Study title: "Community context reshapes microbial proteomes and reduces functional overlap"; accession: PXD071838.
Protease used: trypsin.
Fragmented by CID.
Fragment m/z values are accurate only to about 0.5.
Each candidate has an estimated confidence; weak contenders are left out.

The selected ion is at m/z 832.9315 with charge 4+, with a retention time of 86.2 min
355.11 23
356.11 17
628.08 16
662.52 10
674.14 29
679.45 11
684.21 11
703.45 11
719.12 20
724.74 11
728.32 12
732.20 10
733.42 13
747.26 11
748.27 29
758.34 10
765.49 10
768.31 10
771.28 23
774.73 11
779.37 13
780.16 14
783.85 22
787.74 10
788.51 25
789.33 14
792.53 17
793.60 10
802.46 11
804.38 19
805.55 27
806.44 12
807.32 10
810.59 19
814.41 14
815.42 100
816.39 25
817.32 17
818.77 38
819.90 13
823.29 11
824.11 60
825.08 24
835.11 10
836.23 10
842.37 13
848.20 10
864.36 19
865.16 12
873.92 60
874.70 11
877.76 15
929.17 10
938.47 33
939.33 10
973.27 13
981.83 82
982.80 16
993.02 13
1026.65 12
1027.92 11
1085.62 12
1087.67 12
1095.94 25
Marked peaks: b11++ = 628.08 | b6+ = 679.45 | y6+ = 732.20 | b14++ = 792.53 | y15++ = 824.11 | y16++ = 873.92 | b16++ = 877.76 | y17++ = 938.47 | y18++ = 981.83 | b9+ = 1026.65
Top hit: VLSEHLSLFIDLSEVAQTADVITDKEDNVK (fairly confident)
Mods: none; Monoisotopic mass: 3327.7086 Da; Precursor mass error: -3.5 ppm; Explained intensity: 26%; Bond coverage: 9 of 29; Species: Butyrivibrio fibrisolvens; Observed mass: 3327.697 Da; Residues the ladder does not order: V1-L6, S7-F9, I10-D11, Q17-D24, K25-K30